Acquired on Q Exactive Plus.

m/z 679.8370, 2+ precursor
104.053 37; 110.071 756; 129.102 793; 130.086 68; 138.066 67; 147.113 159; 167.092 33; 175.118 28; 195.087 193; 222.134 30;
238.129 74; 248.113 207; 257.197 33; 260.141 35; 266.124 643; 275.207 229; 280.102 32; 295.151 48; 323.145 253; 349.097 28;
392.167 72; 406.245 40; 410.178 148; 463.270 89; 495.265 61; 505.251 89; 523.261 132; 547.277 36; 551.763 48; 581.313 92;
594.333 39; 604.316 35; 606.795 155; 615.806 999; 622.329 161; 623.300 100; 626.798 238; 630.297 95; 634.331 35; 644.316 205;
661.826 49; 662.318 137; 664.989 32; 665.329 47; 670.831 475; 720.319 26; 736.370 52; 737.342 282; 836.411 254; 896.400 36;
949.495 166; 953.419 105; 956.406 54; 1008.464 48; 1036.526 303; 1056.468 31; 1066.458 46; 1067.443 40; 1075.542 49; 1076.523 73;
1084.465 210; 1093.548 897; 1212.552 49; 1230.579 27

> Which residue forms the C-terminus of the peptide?
Residue: lysine (K).

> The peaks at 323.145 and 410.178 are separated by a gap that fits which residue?
The residue matching the gap of 87.033 is serine (S), residue mass 87.032.

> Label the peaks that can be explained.
y1 147.113, y2 275.207, y3 406.245, y4 463.270, y5 623.300, y6 737.342, y7 836.411, y8 949.495, y9 1036.526, y10 1093.548, y10²⁺ 547.277, y11²⁺ 615.806, y12²⁺ 644.316, b3 266.124, b4 323.145, b5 410.178, b6 523.261, b7 622.329, b8 736.370, b9 896.400, b10 953.419, b11 1084.465, b12 1212.552, y1-H2O 129.102, y1-NH3 130.086, y2-H2O 257.197, y6-NH3 720.319, y10-H2O 1075.542, y10-NH3 1076.523, b3-H2O 248.113, b5-H2O 392.167, b6-H2O 505.251, b7-H2O 604.316, b11-H2O 1066.458, b11-NH3 1067.443, a3 238.129, a4 295.151, a6 495.265, a7 594.333, a11 1056.468, precursor-H2O²⁺ 670.831, internal GH-CO 167.092, internal GH 195.087, internal MK 260.141, internal C(+57.02)GM 349.097, imm. M 104.053, imm. H 110.071

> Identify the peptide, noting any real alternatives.
1. AGHGSLVNC(+57.02)GMKK	0.99

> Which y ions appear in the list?
y1, y2, y3, y4, y5, y6, y7, y8, y9, y10, y11 and y12.

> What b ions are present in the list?
b3, b4, b5, b6, b7, b8, b9, b10, b11 and b12.

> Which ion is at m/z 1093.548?
The peak at m/z 1093.548 belongs to y10, i.e. the last 10 residues (GSLVNCGMKK), charge 1+.

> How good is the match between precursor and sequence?
Calculation gives m/z 679.8370, hence an error of 0.0 ppm.